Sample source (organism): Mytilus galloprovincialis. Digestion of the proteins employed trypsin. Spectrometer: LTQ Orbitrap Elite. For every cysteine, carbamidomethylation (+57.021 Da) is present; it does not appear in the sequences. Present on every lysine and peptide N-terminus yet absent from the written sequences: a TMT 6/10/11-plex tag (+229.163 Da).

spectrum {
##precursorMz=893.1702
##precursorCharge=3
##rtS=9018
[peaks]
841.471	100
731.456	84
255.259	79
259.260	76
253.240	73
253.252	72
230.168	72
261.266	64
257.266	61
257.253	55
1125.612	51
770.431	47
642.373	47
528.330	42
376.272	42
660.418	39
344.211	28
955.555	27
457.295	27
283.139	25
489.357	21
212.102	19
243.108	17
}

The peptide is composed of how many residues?
22 residues long.

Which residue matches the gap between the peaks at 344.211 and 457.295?
Observed difference: 113.084. Matching residue: leucine or isoleucine (L/I). Residue mass: 113.084.

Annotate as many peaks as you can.
212.102 = internal-PN, 230.168 = cleaved tag, 243.108 = internal-NQ, 283.139 = internal-PNA, 344.211 = b1, 376.272 = y1, 457.295 = b2, 489.357 = y2, 528.330 = b3, 642.373 = b4, 660.418 = y4, 731.456 = y5, 770.431 = b5, 841.471 = b6, 1125.612 = b9

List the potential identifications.
NLANQAIGNLPNAANQLAGNIK [near certain, 99%]

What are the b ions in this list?
b1, b2, b3, b4, b5, b6 and b9.

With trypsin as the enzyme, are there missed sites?
No, none.

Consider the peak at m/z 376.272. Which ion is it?
That peak, m/z 376.272, is y1: the last residue (K), charge 1+.